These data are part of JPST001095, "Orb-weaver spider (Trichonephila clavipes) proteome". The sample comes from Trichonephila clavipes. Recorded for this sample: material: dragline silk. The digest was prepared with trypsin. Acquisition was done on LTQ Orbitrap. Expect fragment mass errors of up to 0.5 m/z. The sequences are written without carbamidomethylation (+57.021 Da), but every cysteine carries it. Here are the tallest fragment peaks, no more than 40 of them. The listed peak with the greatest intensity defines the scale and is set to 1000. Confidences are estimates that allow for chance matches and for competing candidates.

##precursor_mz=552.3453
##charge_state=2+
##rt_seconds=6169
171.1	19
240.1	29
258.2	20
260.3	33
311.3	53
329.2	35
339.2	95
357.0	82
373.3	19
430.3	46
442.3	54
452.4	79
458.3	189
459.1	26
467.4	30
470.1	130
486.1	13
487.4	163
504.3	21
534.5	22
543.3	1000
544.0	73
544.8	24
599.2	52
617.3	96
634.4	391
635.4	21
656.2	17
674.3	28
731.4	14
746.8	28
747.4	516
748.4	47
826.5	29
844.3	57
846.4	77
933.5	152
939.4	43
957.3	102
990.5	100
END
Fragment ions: 543.3 p-H2O++ | 747.4 y7 | 634.4 y6 | 458.3 y9-H2O++ | 487.4 y5 | 933.5 y9 | 470.1 b5 | 957.3 b10 | 990.5 y10 | 617.3 b6 | 339.2 b4-H2O | 357.0 b4 | 452.4 b5-H2O | 846.4 y8 | 844.3 b9 | 442.3 a5 | 599.2 b6-H2O | 748.4 y7 M+1 | 430.3 y4 | 939.4 b10-H2O | 329.2 a4 | 260.3 y2 | 467.4 y9++ | 826.5 b9-H2O | 240.1 b3-H2O | 674.3 b7 | 635.4 y6 M+1 | 258.2 b3 | 171.1 b2 | 373.3 y3 | 731.4 b8
Proposed peptide: IGSVIFGGILK
Confidence: 99%
Modified residues: none; Molecular formula: C53H90N12O13; Monoisotopic mass: 1102.6750 Da; Error: +0.9 ppm; Intensity explained: 93%; Cleavages seen: 10 of 10; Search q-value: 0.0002; Taxon: Trichonephila clavipes; Neutral mass: 1102.676 Da; Order taken from the database: none